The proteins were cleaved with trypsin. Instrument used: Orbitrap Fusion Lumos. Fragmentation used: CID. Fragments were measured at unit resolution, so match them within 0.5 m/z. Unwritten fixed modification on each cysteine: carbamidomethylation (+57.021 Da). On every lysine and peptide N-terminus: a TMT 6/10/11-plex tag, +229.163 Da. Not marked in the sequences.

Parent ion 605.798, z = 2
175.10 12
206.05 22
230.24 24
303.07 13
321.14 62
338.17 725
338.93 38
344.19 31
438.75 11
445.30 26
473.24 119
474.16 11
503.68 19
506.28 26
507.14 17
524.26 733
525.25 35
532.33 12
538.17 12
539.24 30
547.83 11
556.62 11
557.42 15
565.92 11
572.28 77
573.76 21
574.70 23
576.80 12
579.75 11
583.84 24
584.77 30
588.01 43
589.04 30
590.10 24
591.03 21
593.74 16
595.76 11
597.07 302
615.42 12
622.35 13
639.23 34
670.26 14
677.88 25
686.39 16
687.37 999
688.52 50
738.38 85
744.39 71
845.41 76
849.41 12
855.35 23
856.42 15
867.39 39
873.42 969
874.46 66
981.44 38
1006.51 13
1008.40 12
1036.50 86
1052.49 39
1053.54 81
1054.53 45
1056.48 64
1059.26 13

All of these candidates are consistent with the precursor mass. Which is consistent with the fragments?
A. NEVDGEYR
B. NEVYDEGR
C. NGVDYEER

A. Matched ions (b and y): 13 for A, 8 for B and 5 for C.

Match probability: 0.99
Labelled peaks: 175.10 y1, 321.14 y2-NH3, 338.17 y2, 344.19 b1, 445.30 a2, 473.24 b2, 474.16 b2 13C, 506.28 y4-H2O, 524.26 y4, 525.25 y4 13C, 572.28 b3, 597.07 precursor-H2O++, 639.23 y5, 687.37 b4, 688.52 b4 13C, 738.38 y6, 744.39 b5, 845.41 a6, 855.35 b6-H2O, 867.39 y7, 873.42 b6, 874.46 b6 13C, 1036.50 b7